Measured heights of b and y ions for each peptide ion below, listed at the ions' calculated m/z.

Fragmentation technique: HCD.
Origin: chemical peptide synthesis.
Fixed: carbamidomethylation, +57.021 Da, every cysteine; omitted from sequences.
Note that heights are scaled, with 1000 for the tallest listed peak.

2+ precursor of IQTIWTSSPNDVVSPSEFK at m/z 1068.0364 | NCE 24
147.113, 121 "y1+"
242.150, 559 "b2+"
343.198, 541 "b3+"
456.282, 216 "b4+"
607.309, 760 "y5+"
642.361, 230 "b5+"
694.341, 1000 "y6+"
743.409, 128 "b6+"
793.409, 216 "y7+"
840.399, 119 "y15++"
917.473, 152 "b8+"
1121.547, 118 "y10+"
1218.600, 1000 "y11+"
1305.632, 416 "y12+"
1342.664, 105 "b12+"
1392.664, 468 "y13+"
1493.712, 637 "y14+"
1679.791, 576 "y15+"

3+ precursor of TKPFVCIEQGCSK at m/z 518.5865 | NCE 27
147.113, 254 "y1+"
230.150, 365 "b2+"
234.145, 124 "y2+"
367.189, 261 "b6++"
411.195, 70 "y7++"
423.731, 121 "b7++"
451.197, 570 "y4+"
474.271, 123 "b4+"
488.252, 127 "b8++"
491.210, 183 "y8++"
573.340, 191 "b5+"
579.255, 610 "y5+"
662.805, 617 "y11++"
708.298, 1000 "y6+"
733.370, 393 "b6+"
821.382, 392 "y7+"
846.454, 180 "b7+"
975.497, 74 "b8+"
981.413, 156 "y8+"

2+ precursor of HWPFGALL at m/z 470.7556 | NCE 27
132.102, 513 "y1+"
245.186, 397 "y2+"
313.148, 51 "b5++"
324.146, 297 "b2+"
348.666, 51 "b6++"
625.288, 216 "b5+"
696.325, 1000 "b6+"
809.409, 387 "b7+"

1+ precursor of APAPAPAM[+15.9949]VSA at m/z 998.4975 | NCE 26
169.097, 37 "b2+"
240.134, 50 "b3+"
337.187, 131 "b4+"
408.224, 160 "b5+"
423.191, 31 "y4+"
494.228, 20 "y5+"
505.277, 33 "b6+"
576.314, 130 "b7+"
591.281, 902 "y6+"
662.318, 56 "y7+"
723.349, 130 "b8+"
759.371, 1000 "y8+"
822.418, 226 "b9+"
830.408, 176 "y9+"
909.450, 85 "b10+"
927.460, 122 "y10+"

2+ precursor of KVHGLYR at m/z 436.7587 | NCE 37
175.119, 398 "y1+"
228.171, 35 "b2+"
323.177, 1000 "y5++"
338.182, 74 "y2+"
372.711, 25 "y6++"
451.266, 95 "y3+"
508.288, 945 "y4+"
645.347, 694 "y5+"
744.415, 234 "y6+"

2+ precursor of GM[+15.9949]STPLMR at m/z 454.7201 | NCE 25
175.119, 88 "y1+"
205.064, 350 "b2+"
258.652, 68 "y4++"
292.096, 67 "b3+"
306.159, 41 "y2+"
393.144, 25 "b4+"
419.243, 42 "y3+"
426.209, 39 "y7++"
516.296, 680 "y4+"
617.344, 202 "y5+"
704.376, 1000 "y6+"

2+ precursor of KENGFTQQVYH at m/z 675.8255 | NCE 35
156.077, 1000 "y1+"
258.145, 42 "b2+"
319.140, 408 "y2+"
339.166, 25 "b6++"
372.188, 29 "b3+"
418.208, 67 "y3+"
429.209, 8 "b4+"
467.225, 14 "b8++"
546.267, 31 "y4+"
576.278, 47 "b5+"
674.326, 19 "y5+"
677.325, 40 "b6+"
775.373, 75 "y6+"
805.384, 69 "b7+"
922.442, 17 "y7+"
933.442, 79 "b8+"
979.463, 32 "y8+"
1032.511, 57 "b9+"
1093.506, 48 "y9+"
1195.574, 44 "b10+"
1222.549, 18 "y10+"

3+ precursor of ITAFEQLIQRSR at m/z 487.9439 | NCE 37
175.119, 88 "y1+"
215.139, 110 "b2+"
262.151, 49 "y2+"
330.201, 9 "y5++"
386.743, 20 "y6++"
418.252, 10 "y3+"
450.772, 214 "y7++"
515.294, 168 "y8++"
546.311, 28 "y4+"
588.828, 385 "y9++"
624.346, 1000 "y10++"
659.395, 38 "y5+"
674.870, 929 "y11++"
690.346, 9 "b6+"
772.479, 33 "y6+"
900.537, 26 "y7+"
1029.580, 21 "y8+"

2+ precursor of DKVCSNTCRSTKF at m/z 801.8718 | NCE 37
244.129, 796 "b2+"
343.198, 801 "b3+"
503.228, 155 "b4+"
680.311, 170 "y11++"
719.332, 213 "b12++"
744.358, 265 "y12++"
899.440, 287 "y7+"
1013.483, 300 "y8+"
1100.515, 675 "y9+"
1260.546, 1000 "y10+"
1359.614, 451 "y11+"

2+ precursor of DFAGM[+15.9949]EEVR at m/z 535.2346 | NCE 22
175.119, 74 "y1+"
263.103, 646 "b2+"
274.187, 70 "y2+"
334.140, 247 "b3+"
340.158, 33 "y5++"
368.668, 30 "y6++"
391.161, 46 "b4+"
403.230, 36 "y3+"
404.187, 444 "y7++"
477.721, 76 "y8++"
532.273, 123 "y4+"
538.197, 40 "b5+"
667.239, 15 "b6+"
679.308, 97 "y5+"
736.329, 770 "y6+"
796.282, 29 "b7+"
807.367, 1000 "y7+"
895.350, 33 "b8+"

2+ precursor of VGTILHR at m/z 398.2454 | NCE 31
157.097, 155 "b2+"
175.119, 304 "y1+"
258.145, 125 "b3+"
269.677, 94 "y4++"
311.190, 216 "b6++"
312.178, 312 "y2+"
320.200, 115 "y5++"
348.711, 228 "y6++"
371.229, 13 "b4+"
425.262, 884 "y3+"
538.346, 411 "y4+"
621.372, 28 "b6+"
639.394, 340 "y5+"
696.415, 1000 "y6+"